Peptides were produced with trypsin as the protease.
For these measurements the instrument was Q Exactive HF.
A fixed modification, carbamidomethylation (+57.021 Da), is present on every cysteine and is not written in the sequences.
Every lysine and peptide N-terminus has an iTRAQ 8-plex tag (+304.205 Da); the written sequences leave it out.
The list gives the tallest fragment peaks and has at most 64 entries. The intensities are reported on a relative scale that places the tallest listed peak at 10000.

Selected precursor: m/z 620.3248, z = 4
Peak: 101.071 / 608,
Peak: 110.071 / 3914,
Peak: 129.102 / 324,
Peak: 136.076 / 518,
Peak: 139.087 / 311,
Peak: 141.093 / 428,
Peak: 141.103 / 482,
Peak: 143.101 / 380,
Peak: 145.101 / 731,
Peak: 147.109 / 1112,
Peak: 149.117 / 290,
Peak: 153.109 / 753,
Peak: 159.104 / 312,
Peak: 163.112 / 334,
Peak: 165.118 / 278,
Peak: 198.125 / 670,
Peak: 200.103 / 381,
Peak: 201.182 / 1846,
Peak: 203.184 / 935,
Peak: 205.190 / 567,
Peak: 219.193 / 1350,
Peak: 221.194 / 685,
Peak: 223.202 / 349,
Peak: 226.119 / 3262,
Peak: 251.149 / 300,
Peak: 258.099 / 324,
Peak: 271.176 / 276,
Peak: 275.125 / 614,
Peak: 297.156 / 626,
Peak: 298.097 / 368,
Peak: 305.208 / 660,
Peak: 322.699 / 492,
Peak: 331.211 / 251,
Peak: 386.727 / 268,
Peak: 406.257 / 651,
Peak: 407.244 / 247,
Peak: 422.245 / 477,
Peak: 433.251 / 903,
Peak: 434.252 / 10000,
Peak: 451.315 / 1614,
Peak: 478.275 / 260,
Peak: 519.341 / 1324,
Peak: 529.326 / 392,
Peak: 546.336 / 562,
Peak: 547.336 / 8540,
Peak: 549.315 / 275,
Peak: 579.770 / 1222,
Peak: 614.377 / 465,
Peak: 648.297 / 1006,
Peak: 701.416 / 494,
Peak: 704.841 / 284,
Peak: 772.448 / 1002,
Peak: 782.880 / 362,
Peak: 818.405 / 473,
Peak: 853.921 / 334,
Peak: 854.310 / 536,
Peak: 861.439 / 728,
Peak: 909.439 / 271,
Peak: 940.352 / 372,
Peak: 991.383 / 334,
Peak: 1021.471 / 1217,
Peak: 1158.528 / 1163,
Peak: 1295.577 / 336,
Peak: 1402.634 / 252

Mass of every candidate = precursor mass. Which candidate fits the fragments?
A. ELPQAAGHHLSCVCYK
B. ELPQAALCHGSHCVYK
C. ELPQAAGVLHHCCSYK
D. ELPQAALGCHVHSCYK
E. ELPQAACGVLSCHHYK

Answer C: ELPQAAGVLHHCCSYK. Matched b and y fragment ions: 8 for A, 8 for B, 16 for C, 9 for D and 9 for E.

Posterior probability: 99%
Assignments: 101.071 [Q immonium], 110.071 [H immonium], 136.076 [Y immonium], 198.125 [int. PQ-CO], 200.103 [int. QA], 226.119 [int. PQ], 251.149 [int. LH], 275.125 [int. HH], 297.156 [int. PQA], 298.097 [int. HC], 406.257 [a1], 434.252 [b1], 451.315 [y1], 519.341 [a2], 529.326 [b2-H2O], 547.336 [b2], 579.770 [y6²⁺], 614.377 [y2], 648.297 [y7²⁺], 701.416 [y3], 704.841 [y8²⁺], 772.448 [b4], 782.880 [y10²⁺], 818.405 [y11²⁺], 853.921 [y12²⁺], 861.439 [y4], 909.439 [y13-NH3²⁺], 1021.471 [y5], 1158.528 [y6], 1295.577 [y7]